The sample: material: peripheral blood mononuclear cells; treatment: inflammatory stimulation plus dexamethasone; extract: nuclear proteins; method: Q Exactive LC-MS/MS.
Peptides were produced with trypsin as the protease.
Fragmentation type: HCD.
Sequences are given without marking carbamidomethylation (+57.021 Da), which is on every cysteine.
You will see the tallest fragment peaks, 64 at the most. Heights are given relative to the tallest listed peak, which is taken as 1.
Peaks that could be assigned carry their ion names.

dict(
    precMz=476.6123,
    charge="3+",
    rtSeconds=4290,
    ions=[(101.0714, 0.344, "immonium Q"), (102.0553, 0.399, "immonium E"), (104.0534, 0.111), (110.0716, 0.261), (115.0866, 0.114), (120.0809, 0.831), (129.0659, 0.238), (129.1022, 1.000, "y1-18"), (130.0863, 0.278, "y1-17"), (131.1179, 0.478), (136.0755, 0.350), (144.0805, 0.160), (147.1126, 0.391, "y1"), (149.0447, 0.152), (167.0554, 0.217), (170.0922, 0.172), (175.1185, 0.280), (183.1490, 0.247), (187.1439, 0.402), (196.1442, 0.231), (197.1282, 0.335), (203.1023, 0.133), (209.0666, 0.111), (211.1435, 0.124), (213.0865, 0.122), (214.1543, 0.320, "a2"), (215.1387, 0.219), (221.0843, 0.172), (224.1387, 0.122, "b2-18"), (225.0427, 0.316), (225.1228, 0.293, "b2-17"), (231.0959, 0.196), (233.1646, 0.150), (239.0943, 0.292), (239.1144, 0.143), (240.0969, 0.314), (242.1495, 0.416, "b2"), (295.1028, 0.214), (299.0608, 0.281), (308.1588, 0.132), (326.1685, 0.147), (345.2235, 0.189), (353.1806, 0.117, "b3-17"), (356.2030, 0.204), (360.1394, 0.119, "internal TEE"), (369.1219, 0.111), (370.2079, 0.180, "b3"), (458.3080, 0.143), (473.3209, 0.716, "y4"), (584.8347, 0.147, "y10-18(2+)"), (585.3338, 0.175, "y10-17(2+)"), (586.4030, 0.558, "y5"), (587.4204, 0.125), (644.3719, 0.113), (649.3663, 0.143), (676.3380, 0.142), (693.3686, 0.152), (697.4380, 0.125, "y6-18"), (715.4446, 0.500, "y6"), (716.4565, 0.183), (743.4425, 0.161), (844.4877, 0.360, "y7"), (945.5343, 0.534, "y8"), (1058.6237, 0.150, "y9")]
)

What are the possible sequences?
IQQLTEEIGRLK
Posterior probability: 99%

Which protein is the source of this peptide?
Nucleoprotein TPR (TPR, P12270), residues 1368 to 1379.